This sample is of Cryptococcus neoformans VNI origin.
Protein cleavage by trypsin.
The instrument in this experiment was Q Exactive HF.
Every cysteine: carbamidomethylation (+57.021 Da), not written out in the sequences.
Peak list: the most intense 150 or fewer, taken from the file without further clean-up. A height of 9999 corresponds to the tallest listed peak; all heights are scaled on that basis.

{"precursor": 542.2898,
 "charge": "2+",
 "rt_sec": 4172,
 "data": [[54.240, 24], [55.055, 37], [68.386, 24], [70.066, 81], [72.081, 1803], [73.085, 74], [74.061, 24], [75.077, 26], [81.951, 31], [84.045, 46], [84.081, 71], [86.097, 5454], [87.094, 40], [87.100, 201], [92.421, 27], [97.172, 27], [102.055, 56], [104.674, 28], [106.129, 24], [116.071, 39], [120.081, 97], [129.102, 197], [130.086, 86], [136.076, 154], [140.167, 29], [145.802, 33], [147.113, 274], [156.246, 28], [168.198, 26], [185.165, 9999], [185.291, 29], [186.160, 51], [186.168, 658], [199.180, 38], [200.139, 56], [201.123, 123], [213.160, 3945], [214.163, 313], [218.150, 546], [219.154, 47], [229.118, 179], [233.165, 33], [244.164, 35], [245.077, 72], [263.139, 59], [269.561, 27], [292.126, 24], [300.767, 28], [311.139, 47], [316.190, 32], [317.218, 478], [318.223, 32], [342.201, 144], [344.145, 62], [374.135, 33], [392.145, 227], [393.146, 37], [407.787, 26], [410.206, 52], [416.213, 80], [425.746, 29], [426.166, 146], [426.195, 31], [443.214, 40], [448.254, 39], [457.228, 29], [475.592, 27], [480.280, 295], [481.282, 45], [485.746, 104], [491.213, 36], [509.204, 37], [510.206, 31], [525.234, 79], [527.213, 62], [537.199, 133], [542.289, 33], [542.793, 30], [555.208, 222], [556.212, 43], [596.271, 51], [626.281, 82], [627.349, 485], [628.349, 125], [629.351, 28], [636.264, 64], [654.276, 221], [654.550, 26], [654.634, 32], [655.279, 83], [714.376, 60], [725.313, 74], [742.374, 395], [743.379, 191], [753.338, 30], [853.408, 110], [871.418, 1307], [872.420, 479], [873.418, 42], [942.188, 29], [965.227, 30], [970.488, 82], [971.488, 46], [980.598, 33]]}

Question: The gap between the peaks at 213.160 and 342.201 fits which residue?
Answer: The gap comes to 129.041. The residue that fits is glutamate (E), residue mass 129.043.

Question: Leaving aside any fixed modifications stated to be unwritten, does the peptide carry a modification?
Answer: The answer is no.

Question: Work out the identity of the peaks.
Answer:
mz,ion
147.113,y1
218.150,y2
317.218,y3
480.280,y4
627.349,y5
742.374,y6
871.418,y7
970.488,y8
485.746,y8++
213.160,b2
342.201,b3
457.228,b4
129.102,y1-H2O
130.086,y1-NH3
200.139,y2-H2O
201.123,y2-NH3
853.408,y7-H2O
185.165,a2
542.289,precursor++
229.118,int(VE)
245.077,int(ED)
263.139,int(YV)
311.139,int(FY)
344.145,int(VED)
374.135,int(EDF-H2O)
392.145,int(EDF)
410.206,int(FYV)
426.166,int(DFY)
491.213,int(VEDF)
525.234,int(DFYV)
555.208,int(EDFY)
72.081,V immonium
84.045,E-H2O immonium
84.081,K-NH3 immonium
86.097,L/I immonium
102.055,E immonium
120.081,F immonium
136.076,Y immonium
73.085,V immonium M+1
87.100,L/I immonium M+1
186.168,a2 M+1
214.163,b2 M+1
219.154,y2 M+1
318.223,y3 M+1
393.146,int(EDF) M+1
481.282,y4 M+1
542.793,precursor++ M+1
556.212,int(EDFY) M+1
628.349,y5 M+1
629.351,y5 M+2
743.379,y6 M+1
872.420,y7 M+1
873.418,y7 M+2
971.488,y8 M+1

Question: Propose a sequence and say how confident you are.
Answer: LVEDFYVAK (99%)

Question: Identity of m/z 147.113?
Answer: The peak at m/z 147.113 comes from y1, that is, the last residue (K), charge 1+.

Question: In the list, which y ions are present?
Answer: y1, y2, y3, y4, y5, y6, y7 and y8.

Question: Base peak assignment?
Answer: m/z 185.165, ion a2, the first 2 residues (LV), charge 1+, minus CO.